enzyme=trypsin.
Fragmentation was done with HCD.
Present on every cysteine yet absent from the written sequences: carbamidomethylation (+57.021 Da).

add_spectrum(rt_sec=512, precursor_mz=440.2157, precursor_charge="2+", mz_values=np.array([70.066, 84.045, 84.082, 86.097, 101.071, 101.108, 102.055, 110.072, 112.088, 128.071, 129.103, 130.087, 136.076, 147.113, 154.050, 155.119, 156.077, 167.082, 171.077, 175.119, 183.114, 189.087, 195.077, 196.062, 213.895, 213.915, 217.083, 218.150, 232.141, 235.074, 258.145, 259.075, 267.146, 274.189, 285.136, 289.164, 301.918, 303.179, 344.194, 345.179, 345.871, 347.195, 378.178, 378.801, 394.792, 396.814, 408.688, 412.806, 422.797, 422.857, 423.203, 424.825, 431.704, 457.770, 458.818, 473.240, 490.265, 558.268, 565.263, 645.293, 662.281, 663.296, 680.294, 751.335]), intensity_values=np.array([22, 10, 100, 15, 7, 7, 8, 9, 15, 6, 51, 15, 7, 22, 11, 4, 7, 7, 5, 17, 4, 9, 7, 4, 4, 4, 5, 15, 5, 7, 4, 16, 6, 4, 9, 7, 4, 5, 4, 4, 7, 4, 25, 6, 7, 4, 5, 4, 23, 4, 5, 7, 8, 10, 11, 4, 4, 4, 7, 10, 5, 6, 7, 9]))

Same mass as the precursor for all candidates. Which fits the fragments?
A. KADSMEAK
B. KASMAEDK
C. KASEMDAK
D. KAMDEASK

Chosen: A (KADSMEAK).

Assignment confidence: 99%
Annotated peaks:
imm. K-17: 84.082
y(1)-18: 129.103
y(1): 147.113
y(1)-17: 130.087
y(2): 218.150
imm. E-18: 84.045
y(7): 751.335
imm. E: 102.055
precursor-17^2: 431.704
a(1): 101.108
y(6): 680.294
y(5): 565.263
b(6): 662.281
b(2)-17: 183.114
y(3): 347.195